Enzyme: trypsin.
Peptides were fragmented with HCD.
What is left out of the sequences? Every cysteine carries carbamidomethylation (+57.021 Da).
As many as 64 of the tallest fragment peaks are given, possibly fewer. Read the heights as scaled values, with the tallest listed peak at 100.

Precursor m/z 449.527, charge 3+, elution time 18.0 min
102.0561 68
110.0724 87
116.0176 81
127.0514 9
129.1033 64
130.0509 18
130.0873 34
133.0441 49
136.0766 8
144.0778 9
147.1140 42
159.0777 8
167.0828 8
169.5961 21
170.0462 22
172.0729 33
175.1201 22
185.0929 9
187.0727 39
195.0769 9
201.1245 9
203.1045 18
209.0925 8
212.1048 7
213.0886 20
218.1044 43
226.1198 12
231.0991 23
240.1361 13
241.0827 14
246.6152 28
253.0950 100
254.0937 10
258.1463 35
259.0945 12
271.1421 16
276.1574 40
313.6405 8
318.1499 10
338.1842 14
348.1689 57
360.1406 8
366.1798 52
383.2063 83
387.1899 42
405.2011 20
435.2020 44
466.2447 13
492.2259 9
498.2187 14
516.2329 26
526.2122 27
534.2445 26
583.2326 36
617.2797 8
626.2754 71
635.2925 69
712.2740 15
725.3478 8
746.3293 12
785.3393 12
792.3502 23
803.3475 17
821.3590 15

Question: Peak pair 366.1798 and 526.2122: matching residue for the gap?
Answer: A difference of 160.0324 is observed; it matches cysteine (C) with carbamidomethylation, residue mass 160.0306.

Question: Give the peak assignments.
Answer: y1 +K at 147.1140 | y2 +E at 276.1574 | y3 +E at 405.2011 | y3(2+) at 203.1045 | y4 +E at 534.2445 | y5 +T at 635.2925 | y5(2+) at 318.1499 | y7 +GE at 821.3590 | b2 +HN(+0.98) at 253.0950 | b2(2+) at 127.0514 | b3 +L at 366.1798 | b4 +C at 526.2122 | b5 +G at 583.2326 | b6 +E at 712.2740 | y1-H2O at 129.1033 | y1-NH3 at 130.0873 | y2-H2O at 258.1463 | y3-H2O at 387.1899 | y4-H2O at 516.2329 | y5-H2O at 617.2797 | y6-H2O at 746.3293 | y7-H2O at 803.3475 | b3-H2O at 348.1689 | a3 at 338.1842 | a4 at 498.2187 | internal-GE-CO at 159.0777 | internal-GE at 187.0727 | internal-ET-H2O at 213.0886 | internal-ET at 231.0991 | internal-EE-H2O at 241.0827 | internal-EE at 259.0945 | internal-ETE at 360.1406 | immonium E at 102.0561 | immonium H at 110.0724 | immonium C(cam) at 133.0441

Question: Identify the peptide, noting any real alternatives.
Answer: HN(+0.98)LCGETEEEK (99%)

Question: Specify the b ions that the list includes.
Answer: b2, b3, b4, b5 and b6.

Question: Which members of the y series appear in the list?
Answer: y1, y2, y3, y4, y5 and y7.

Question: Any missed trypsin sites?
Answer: No missed sites.

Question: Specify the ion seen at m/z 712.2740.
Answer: That's b6 at m/z 712.2740, in other words the first 6 residues (HNLCGE), charge 1+.